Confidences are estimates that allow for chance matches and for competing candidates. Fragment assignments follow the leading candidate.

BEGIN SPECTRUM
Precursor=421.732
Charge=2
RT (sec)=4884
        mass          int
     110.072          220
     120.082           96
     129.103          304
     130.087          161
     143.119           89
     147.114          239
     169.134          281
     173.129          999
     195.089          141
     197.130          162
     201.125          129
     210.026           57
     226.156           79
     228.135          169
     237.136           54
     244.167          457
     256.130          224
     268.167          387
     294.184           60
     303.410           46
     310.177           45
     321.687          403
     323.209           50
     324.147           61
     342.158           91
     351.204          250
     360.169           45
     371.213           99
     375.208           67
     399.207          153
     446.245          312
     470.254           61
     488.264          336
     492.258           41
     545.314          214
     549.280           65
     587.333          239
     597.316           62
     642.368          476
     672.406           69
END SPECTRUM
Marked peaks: 147.114 = y1 +K, 294.184 = y2 +F, 351.204 = y3 +G, 488.264 = y4 +H, 587.333 = y5 +V, 256.130 = b2 +[+27.9949]-NL, 492.258 = b4 +VH, 549.280 = b5 +G, 129.103 = y1-H2O, 130.087 = y1-NH3, 470.254 = y4-H2O, 228.135 = a2, 342.158 = HGF internal, 110.072 = H immonium, 120.082 = F immonium
Best match: [+27.9949]-NLVHGFK
ID confidence: fairly confident, 85%
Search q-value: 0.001 | Observed mass: 841.449 Da

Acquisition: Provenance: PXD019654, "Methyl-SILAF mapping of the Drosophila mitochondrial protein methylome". Organism(s): Drosophila melanogaster. The protein sample was treated with trypsin for digestion. Fragmentation | HCD.